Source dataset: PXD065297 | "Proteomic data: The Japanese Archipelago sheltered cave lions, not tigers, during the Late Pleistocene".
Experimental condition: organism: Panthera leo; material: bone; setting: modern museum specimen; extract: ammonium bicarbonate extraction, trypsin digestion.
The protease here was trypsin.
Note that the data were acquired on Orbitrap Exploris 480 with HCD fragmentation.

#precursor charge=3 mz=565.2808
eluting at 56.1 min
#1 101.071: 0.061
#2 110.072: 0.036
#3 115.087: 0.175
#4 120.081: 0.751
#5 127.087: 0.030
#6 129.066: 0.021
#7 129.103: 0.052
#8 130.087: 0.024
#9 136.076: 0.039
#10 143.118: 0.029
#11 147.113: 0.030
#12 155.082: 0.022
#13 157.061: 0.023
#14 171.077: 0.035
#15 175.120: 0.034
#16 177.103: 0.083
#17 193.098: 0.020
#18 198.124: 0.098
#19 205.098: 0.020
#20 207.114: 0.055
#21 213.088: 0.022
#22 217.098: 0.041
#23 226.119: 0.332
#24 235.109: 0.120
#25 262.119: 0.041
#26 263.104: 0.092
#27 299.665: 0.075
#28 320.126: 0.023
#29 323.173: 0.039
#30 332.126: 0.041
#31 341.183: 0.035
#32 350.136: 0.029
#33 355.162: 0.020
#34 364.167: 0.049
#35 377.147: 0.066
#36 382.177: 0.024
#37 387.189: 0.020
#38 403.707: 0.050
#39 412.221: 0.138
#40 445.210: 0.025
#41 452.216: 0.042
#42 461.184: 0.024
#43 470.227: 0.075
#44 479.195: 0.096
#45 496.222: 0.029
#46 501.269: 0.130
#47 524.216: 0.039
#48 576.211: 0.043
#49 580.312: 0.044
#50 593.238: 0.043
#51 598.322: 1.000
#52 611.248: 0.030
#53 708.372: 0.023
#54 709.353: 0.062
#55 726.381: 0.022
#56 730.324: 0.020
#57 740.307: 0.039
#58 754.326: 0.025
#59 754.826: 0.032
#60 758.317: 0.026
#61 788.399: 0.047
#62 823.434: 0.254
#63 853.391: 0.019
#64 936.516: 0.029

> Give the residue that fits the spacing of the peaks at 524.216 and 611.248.
It works out to 87.032, which fits serine (S) (residue mass 87.032).

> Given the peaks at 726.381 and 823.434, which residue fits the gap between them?
It works out to 97.053, which fits proline (P) (residue mass 97.053).

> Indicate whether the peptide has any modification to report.
Nope.

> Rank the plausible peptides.
GGFDFSFLPQPPQEK
Reliability: high, 99%

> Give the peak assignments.
y5: 598.322
F immonium: 120.081
int(PQ): 226.119
y7: 823.434
y7²⁺: 412.221
y4: 501.269
int(FS): 235.109
int(PQ-CO): 198.124
int(FD): 263.104
int(GF-CO): 177.103
y5²⁺: 299.665
b4: 377.147
y6-NH3: 709.353
Q immonium: 101.071
int(FS-CO): 207.114
y1-H2O: 129.103
y7-NH3²⁺: 403.707
int(FSF-H2O): 364.167
y5-H2O: 580.312
b6-H2O: 593.238
int(PPQE): 452.216
b3: 262.119
int(DFS-H2O): 332.126
int(FS-H2O): 217.098
b5: 524.216
b7-H2O: 740.307
int(PQP): 323.173
b6: 611.248
y1: 147.113
a5: 496.222
int(DFS): 350.136
y8: 936.516
b7: 758.317
int(FSF): 382.177
y1-NH3: 130.087
int(GFD): 320.126
y6-H2O: 708.372
y6: 726.381
y3-NH3: 387.189
a7: 730.324
int(PQE): 355.162
int(GF): 205.098
b8-H2O: 853.391

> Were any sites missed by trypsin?
No site was missed.

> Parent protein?
Collagen type I alpha 1 chain (COL1A1, A0A8C8Y4U8, Panthera leo), residues 1191 to 1205; it is shared, with other genes numbering 2.

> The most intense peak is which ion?
The peak at m/z 598.322 comes from y5, that is, the last 5 residues (PPQEK), charge 1+.

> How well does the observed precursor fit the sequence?
The computed m/z is 565.2789; the error is therefore +3.4 ppm.